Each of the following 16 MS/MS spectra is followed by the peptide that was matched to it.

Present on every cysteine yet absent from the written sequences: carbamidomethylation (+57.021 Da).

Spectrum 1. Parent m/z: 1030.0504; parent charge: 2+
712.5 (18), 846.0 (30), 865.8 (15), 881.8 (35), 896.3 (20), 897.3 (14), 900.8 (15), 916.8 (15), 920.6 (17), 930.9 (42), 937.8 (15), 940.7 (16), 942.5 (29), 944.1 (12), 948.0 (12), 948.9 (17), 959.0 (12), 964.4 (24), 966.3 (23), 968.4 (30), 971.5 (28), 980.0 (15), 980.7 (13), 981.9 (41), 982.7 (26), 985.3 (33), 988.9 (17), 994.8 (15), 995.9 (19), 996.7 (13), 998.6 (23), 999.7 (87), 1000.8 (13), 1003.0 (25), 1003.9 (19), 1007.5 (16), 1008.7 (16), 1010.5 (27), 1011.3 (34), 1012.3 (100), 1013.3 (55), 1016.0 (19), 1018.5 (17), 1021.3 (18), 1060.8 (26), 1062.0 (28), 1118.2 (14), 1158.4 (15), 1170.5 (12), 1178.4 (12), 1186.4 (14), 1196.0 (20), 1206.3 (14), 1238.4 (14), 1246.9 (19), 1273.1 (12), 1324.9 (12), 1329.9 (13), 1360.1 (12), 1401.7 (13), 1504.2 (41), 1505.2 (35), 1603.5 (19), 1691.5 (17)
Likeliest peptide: AQGLSVGSSLVEEDKIDLAK (90%)
Labelled peaks: 900.8 b10, 930.9 y18^2, 981.9 b11-H2O, 994.8 y19^2, 999.7 b11, 1000.8 b11 isotope, 1021.3 parent-H2O^2, 1060.8 y9, 1273.1 y11, 1360.1 y12, 1504.2 y14, 1505.2 y14 isotope

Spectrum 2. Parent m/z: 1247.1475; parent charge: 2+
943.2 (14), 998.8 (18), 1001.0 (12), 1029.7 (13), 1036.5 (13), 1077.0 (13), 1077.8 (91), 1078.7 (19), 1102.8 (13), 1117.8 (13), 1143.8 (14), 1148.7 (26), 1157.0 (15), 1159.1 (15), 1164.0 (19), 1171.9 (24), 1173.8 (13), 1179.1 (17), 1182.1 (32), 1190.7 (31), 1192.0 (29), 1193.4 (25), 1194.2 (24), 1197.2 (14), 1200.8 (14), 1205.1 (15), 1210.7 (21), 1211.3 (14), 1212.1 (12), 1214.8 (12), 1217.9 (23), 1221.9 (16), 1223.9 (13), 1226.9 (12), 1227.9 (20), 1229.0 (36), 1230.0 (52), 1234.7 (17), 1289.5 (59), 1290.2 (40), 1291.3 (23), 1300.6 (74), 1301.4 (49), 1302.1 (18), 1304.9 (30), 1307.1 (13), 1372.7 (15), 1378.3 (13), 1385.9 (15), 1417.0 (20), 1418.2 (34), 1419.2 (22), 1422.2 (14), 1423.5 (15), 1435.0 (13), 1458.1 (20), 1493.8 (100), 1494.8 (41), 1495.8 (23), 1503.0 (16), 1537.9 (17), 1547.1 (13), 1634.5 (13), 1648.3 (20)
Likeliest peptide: VELSSTTQTEINLPFITADASGAK (90%)
Labelled peaks: 1077.8 y11, 1078.7 y11 isotope, 1171.9 b11-H2O, 1190.7 y12, 1304.9 y13, 1417.0 b13, 1418.2 y14, 1419.2 y14 isotope, 1547.1 y15

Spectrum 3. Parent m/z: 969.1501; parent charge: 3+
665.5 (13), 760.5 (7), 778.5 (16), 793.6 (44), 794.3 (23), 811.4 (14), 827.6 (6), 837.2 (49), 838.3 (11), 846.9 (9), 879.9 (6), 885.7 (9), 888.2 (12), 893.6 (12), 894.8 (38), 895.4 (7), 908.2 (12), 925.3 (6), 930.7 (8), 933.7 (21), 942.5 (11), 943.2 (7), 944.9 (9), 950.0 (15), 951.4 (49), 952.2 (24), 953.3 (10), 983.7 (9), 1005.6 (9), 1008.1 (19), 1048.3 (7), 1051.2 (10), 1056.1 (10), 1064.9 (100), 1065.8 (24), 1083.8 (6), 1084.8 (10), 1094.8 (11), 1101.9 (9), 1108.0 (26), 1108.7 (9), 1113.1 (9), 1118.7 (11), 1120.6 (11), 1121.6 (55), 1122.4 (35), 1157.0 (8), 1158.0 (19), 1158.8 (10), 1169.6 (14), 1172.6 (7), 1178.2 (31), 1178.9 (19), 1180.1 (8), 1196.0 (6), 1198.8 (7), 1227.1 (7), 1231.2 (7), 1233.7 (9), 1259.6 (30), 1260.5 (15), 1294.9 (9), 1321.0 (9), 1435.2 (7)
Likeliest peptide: DGSEYLINLIDSPGHVDFSSEVTAALR (90%)
Labelled peaks: 665.5 b6, 760.5 b7-H2O, 778.5 b7, 793.6 y15^2, 837.2 y16^2, 894.8 y17^2, 933.7 y9, 951.4 y18^2, 1005.6 b9, 1064.9 y20^2, 1118.7 b10, 1121.6 y21^2, 1233.7 b11, 1259.6 y23^2, 1294.9 y12

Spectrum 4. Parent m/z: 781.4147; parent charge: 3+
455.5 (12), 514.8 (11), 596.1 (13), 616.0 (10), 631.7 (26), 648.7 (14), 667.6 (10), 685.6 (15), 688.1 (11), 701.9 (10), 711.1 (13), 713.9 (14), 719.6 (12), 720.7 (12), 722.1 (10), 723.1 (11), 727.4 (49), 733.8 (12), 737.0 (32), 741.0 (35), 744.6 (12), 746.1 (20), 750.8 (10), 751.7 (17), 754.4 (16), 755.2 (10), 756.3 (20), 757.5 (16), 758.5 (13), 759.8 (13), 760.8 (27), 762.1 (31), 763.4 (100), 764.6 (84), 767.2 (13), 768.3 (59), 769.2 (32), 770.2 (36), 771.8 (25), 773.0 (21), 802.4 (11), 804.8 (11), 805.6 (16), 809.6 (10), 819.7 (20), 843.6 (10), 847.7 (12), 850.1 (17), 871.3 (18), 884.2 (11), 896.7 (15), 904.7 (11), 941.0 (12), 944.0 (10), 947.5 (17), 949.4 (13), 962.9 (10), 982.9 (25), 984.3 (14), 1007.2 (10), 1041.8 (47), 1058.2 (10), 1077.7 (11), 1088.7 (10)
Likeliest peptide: YPDSLETAAELAVSSLQAVLHK (90%)
Labelled peaks: 596.1 b11^2, 727.4 y21^3, 768.3 b15^2, 819.7 y16^2, 884.2 y17^2, 984.3 y19^2, 1041.8 y20^2

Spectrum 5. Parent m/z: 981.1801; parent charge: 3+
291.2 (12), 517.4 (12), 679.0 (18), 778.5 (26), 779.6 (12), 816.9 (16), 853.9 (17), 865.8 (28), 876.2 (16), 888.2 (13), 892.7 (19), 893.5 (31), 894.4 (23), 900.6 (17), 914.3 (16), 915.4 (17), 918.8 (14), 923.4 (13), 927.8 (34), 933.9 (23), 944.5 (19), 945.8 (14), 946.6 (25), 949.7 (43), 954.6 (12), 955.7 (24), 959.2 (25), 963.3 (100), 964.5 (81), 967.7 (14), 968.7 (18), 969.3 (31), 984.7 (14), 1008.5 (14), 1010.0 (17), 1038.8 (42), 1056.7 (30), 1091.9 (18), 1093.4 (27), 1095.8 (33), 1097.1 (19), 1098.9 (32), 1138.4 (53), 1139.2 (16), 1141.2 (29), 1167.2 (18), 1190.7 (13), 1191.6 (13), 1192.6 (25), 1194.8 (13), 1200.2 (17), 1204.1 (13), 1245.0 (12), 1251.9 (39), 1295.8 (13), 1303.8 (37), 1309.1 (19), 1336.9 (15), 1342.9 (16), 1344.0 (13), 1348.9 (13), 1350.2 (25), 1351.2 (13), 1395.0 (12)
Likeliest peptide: DLVLLLFETALLTSGFSLDDPNTFGSR (90%)
Labelled peaks: 778.5 y7, 779.6 y7 isotope, 893.5 y8, 914.3 y17^2, 949.7 y18^2, 967.7 b18^2, 1008.5 y9, 1138.4 y21^2, 1191.6 y11-NH3, 1194.8 y22^2

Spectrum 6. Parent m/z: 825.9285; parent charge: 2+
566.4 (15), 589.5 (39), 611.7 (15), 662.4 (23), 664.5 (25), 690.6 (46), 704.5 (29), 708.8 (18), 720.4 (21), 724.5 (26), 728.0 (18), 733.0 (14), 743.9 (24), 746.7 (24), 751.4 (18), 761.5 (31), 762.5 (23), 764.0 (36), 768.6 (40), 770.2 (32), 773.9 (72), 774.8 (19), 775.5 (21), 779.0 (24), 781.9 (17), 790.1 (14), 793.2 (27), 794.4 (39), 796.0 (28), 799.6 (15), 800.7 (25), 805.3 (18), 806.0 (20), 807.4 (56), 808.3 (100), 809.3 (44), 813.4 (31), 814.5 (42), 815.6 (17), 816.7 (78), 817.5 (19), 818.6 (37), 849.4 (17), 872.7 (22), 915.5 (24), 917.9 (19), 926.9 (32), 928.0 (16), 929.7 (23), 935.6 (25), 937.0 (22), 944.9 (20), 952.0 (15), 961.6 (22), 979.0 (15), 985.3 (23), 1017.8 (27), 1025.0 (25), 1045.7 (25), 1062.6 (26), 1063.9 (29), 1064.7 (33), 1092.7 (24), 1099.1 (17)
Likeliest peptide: DTTVVFVAGATGNVGSR (90%)
Labelled peaks: 589.5 y6, 690.6 y7, 761.5 y8, 762.5 b7, 768.6 y16^2, 818.6 y9, 961.6 b10, 1062.6 b11

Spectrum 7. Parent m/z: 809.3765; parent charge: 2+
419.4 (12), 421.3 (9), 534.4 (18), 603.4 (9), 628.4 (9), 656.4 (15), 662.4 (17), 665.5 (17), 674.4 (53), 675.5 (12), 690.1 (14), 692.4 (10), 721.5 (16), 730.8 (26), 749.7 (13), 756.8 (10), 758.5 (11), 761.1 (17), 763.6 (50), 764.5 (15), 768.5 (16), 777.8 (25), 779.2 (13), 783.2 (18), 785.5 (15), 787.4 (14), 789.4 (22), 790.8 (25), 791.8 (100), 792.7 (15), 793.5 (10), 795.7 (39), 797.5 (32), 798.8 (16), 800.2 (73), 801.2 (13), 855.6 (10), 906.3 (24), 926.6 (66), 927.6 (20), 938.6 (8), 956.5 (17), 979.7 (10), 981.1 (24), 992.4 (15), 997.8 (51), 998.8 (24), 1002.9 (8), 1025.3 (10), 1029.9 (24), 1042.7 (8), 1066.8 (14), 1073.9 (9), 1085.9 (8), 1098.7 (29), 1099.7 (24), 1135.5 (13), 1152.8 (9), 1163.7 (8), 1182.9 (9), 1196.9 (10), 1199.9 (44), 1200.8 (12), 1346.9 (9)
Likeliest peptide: SAIM[Oxidation]TTAYTQDNTGK (99%)
Labelled peaks: 419.4 b4 or y4, 534.4 y5, 603.4 b6-H2O, 662.4 y6, 692.4 b7, 730.8 y13^2, 763.6 y7, 764.5 y7 isotope, 800.2 parent-H2O^2, 855.6 b8, 926.6 y8, 927.6 y8 isotope, 938.6 b9-H2O, 956.5 b9, 997.8 y9, 998.8 y9 isotope, 1098.7 y10, 1099.7 y10 isotope, 1199.9 y11, 1200.8 y11 isotope, 1346.9 y12

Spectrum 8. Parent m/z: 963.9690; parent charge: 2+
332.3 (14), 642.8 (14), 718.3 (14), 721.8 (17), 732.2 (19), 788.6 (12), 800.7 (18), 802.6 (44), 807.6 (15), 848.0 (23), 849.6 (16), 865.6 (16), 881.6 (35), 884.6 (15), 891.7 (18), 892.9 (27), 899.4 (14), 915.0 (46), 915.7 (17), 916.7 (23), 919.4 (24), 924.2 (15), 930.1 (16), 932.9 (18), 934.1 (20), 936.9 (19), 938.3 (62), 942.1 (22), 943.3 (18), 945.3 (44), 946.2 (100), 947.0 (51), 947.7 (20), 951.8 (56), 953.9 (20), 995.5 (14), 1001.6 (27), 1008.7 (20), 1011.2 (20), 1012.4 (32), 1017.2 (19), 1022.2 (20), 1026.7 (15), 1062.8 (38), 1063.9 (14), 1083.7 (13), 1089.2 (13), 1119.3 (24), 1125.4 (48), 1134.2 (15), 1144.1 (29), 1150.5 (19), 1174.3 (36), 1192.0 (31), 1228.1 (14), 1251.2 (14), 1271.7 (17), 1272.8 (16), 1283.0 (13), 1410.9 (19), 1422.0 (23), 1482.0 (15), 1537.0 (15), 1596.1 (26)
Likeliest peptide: DYLNTEEFIDAVAADLK (90%)
Labelled peaks: 802.6 y8, 865.6 b7, 915.7 y9, 995.5 b8-NH3, 1012.4 b8, 1062.8 y10, 1063.9 y10 isotope, 1192.0 y11, 1410.9 b12, 1422.0 y13, 1482.0 b13

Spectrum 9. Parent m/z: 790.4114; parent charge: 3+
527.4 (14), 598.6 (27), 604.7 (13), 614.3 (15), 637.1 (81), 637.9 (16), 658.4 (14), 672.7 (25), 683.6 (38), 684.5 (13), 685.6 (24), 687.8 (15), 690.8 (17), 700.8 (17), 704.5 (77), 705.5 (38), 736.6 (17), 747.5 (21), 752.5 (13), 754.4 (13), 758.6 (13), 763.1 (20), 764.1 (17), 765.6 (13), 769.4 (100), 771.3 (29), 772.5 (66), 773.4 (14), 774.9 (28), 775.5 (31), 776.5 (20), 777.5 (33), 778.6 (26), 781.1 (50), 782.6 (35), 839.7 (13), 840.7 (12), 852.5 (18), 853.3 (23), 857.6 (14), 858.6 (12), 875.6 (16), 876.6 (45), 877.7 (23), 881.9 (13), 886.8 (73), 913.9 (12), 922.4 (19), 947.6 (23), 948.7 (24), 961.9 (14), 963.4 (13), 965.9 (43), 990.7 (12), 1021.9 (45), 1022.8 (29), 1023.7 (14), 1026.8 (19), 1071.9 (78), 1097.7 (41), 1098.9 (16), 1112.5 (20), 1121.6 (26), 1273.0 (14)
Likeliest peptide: KVVISAPSEDAPM[Oxidation]FVVGVNHEK (99%)
Labelled peaks: 527.4 y4, 598.6 b6, 637.1 y11^2, 672.7 y12^2, 683.6 y6, 684.5 y6 isotope, 765.6 b8-NH3 or y7-NH3, 782.6 y7 or b8, 886.8 y16^2, 922.4 b18^2 or y17^2, 965.9 y18^2, 1071.9 y20^2, 1097.7 b11, 1098.9 b11 isotope, 1112.5 b21^2 or y21-H2O^2, 1273.0 y11

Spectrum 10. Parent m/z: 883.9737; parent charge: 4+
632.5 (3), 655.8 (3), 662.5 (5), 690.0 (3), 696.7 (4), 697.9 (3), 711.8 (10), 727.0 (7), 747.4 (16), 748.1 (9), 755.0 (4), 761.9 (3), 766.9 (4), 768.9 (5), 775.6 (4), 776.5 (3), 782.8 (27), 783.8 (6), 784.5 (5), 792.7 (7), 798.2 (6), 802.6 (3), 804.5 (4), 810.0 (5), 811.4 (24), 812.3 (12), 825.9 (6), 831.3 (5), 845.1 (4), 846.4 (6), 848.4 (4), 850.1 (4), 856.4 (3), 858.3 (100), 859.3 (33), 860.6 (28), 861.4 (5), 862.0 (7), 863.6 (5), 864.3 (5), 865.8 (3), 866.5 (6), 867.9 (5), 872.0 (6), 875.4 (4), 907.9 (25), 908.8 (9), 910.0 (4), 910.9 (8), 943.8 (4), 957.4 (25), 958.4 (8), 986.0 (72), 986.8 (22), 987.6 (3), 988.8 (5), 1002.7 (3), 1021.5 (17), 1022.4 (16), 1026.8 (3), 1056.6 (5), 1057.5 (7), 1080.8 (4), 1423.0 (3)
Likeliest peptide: AILLADM[Oxidation]AHISGLVAAGVVPSPFDVADVVTTTTHK (90%)
Labelled peaks: 711.8 b14^2, 782.8 b16^2, 811.4 b17^2, 858.3 y16^2, 860.6 b18^2, 907.9 y17^2, 957.4 y18^2, 986.0 y19^2, 1021.5 y20^2, 1056.6 y21^2

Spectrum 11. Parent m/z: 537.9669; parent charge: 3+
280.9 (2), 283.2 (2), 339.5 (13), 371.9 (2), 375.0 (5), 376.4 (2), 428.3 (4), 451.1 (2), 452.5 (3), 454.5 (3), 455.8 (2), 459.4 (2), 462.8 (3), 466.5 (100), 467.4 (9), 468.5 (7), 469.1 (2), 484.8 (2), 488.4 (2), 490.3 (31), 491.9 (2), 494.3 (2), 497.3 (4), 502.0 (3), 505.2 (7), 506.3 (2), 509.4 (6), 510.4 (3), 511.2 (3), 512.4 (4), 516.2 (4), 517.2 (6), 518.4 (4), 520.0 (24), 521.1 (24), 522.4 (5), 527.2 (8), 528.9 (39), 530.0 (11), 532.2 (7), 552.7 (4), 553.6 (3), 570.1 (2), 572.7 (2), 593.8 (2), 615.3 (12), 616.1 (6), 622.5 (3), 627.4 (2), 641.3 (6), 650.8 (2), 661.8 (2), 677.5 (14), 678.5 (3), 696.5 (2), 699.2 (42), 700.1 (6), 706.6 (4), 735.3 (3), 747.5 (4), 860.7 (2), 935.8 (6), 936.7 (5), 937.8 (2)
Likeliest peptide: GSAPAPSKPAAPAPAPPK (99%)
Labelled peaks: 339.5 y7^2, 466.5 y15^3, 490.3 y16^3, 509.4 y5, 510.4 y5 isotope, 615.3 y13^2, 677.5 y7, 678.5 y7 isotope, 699.2 y15^2

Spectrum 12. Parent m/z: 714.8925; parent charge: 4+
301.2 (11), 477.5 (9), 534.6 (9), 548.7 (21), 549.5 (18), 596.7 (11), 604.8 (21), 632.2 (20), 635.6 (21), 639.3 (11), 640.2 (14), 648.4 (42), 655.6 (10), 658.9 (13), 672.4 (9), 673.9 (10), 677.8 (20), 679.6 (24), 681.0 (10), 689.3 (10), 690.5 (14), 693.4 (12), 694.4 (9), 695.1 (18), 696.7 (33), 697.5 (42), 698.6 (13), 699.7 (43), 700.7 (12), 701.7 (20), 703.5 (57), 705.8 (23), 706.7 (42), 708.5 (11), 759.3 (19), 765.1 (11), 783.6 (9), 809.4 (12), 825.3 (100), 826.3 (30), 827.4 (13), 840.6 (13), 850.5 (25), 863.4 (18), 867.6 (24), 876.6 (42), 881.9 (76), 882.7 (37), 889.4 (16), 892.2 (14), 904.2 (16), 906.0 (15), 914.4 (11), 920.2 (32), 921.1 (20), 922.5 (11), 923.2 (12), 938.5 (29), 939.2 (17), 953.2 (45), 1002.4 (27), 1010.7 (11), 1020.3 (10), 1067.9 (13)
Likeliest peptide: KLTQAQLAQLINEKPQVIQEYESGK (90%)
Labelled peaks: 703.5 y12^2, 783.6 b7, 825.3 y14^2, 881.9 y15^2, 1002.4 y17^2

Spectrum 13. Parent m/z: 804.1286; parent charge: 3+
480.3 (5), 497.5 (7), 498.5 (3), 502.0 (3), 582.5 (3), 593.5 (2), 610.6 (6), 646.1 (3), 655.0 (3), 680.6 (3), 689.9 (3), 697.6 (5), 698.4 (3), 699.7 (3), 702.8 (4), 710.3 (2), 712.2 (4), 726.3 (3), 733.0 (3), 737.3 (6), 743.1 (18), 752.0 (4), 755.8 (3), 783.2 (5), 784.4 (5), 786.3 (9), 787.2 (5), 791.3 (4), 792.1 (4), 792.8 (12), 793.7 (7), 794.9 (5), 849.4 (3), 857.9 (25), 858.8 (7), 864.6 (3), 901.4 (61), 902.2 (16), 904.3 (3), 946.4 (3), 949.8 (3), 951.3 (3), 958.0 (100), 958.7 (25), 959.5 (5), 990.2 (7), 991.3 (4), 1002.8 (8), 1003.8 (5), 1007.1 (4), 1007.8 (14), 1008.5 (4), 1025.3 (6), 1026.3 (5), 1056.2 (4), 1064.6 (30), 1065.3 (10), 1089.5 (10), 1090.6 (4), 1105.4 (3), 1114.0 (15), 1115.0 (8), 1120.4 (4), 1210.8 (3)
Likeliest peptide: AIVNVISNPVNSTVPIAAEVFKK (90%)
Labelled peaks: 497.5 b5, 498.5 b5 isotope, 610.6 b6, 680.6 b7-NH3, 697.6 b7, 698.4 b7 isotope, 702.8 y13^2, 743.1 y14-H2O^2 or y21^3, 857.9 y16^2, 901.4 y17^2, 958.0 y18^2, 1002.8 y9, 1003.8 y9 isotope, 1007.8 b10, 1064.6 y20^2, 1114.0 y21^2

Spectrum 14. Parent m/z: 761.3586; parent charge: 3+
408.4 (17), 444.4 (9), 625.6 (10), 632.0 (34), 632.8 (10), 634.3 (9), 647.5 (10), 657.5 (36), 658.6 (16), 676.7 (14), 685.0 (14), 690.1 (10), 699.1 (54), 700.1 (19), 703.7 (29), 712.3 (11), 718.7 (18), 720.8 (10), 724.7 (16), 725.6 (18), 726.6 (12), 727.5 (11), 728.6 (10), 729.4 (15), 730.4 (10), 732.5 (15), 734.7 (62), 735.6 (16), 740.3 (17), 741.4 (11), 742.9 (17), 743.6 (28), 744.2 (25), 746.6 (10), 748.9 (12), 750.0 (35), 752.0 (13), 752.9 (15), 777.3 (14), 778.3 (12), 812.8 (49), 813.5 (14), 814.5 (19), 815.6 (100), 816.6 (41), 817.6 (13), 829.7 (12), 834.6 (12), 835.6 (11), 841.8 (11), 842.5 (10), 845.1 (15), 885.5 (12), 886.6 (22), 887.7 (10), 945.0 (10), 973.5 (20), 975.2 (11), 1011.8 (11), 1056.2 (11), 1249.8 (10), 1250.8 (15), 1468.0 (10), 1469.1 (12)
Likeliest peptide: YGLDATNVGDEGGFAPSIQENK (90%)
Labelled peaks: 408.4 y7^2, 625.6 b13^2, 690.1 b14-H2O^2, 699.1 b14^2, 718.7 y6, 734.7 b15^2, 815.6 y7, 816.6 y7 isotope, 834.6 b8, 886.6 y8, 887.7 y8 isotope, 975.2 y19^2, 1011.8 b20^2, 1249.8 b13, 1468.0 b15

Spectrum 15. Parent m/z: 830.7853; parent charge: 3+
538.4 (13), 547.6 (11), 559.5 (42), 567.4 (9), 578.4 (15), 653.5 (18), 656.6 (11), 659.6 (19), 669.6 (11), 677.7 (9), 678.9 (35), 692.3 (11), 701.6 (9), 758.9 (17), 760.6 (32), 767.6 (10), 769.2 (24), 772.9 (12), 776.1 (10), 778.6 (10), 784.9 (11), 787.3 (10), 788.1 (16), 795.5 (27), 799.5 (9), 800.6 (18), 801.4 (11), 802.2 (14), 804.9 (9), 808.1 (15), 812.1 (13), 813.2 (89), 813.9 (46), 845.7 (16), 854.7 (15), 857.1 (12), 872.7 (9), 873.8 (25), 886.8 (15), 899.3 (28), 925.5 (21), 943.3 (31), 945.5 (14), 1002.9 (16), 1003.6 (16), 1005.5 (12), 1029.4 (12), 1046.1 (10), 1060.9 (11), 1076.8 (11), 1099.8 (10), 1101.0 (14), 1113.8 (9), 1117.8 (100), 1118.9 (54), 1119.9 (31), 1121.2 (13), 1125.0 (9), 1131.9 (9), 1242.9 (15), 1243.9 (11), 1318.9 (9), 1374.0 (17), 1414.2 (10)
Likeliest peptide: IELSSLTQTSISLPFITATADGPK (90%)
Labelled peaks: 559.5 y11^2, 659.6 y7, 760.6 y8, 872.7 b8, 873.8 y9, 943.3 b18-H2O^2, 1002.9 b19^2, 1029.4 b20-H2O^2, 1060.9 b10, 1099.8 y11-H2O, 1117.8 y11, 1118.9 y11 isotope, 1125.0 y22^2, 1374.0 b13

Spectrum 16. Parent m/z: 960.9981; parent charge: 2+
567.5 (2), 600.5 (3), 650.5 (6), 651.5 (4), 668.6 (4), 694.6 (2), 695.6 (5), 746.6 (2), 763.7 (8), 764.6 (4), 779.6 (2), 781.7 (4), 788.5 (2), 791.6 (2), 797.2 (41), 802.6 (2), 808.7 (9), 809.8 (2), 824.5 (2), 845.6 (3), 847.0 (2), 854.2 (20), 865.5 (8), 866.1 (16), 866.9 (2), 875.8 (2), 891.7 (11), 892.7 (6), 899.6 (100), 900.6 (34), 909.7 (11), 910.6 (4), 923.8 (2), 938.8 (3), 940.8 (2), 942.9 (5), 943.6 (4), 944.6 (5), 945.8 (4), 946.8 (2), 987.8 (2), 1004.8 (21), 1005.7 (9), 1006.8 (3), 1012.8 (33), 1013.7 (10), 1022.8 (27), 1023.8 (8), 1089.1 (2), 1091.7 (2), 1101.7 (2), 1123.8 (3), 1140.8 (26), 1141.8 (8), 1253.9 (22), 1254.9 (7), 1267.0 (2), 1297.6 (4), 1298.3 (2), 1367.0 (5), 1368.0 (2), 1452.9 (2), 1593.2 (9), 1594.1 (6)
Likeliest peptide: TINPELLQIPSDMFFR (99%)
Labelled peaks: 600.5 y4, 650.5 b6-H2O, 668.6 b6, 763.7 b7-H2O, 781.7 b7, 797.2 y13^2, 802.6 y6, 854.2 y14^2, 891.7 b8-H2O, 899.6 y7, 900.6 y7 isotope, 909.7 b8, 1004.8 b9-H2O, 1012.8 y8, 1013.7 y8 isotope, 1022.8 b9, 1023.8 b9 isotope, 1123.8 y9-NH3, 1140.8 y9, 1141.8 y9 isotope, 1253.9 y10, 1254.9 y10 isotope, 1367.0 y11, 1368.0 y11 isotope, 1452.9 b13, 1593.2 y13, 1594.1 y13 isotope

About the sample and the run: Species: Selaginella moellendorffii. Co-fractionation mass spectrometry of a native protein extract from the spike moss Selaginella moellendorffii to discover conserved protein complexes. One extract from green tissue was separated by size exclusion chromatography and by a triple-column ion exchange series, and each fraction was analysed by LC-MS/MS. Proteins were cut into peptides with trypsin. The experiment used Orbitrap Fusion Lumos as its mass spectrometer. The fragment scans are low resolution (about ±0.5 m/z).